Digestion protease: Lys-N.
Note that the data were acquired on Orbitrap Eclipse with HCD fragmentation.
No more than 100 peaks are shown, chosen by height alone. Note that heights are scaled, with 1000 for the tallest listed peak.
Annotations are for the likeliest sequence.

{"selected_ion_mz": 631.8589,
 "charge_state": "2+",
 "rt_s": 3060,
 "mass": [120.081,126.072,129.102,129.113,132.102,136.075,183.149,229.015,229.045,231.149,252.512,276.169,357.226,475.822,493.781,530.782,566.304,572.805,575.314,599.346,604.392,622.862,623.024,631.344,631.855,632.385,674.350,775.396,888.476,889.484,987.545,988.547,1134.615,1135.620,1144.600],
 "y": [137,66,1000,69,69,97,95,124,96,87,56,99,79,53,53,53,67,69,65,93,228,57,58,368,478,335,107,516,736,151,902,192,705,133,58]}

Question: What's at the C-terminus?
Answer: Leucine or isoleucine, L/I.

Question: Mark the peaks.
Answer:
y1 +L: 132.102
y6: 674.350
y7 +T: 775.396
y8 +L: 888.476
y9 +V: 987.545
y10 +F: 1134.615
b2 +KF: 276.169
b9++: 530.782
b10++ +A: 566.304
b3-H2O: 357.226
precursor-H2O++: 622.862
precursor++: 631.855
immonium F: 120.081
immonium R: 129.113
y8 isotope: 889.484
y9 isotope: 988.547
y10 isotope: 1135.620

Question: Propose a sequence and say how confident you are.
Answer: KFVLTEREGAL (confidence 99%)

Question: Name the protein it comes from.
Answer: Arf-GAP with dual PH domain-containing protein 1 (ADAP1, O75689), residues 150 to 160.

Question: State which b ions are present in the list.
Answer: b2, b9 and b10.

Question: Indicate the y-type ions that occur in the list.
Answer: y1, y6, y7, y8, y9 and y10.

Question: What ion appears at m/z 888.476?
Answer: The peak at m/z 888.476 is assigned to y8, which represents the last 8 residues (LTEREGAL), charge 1+.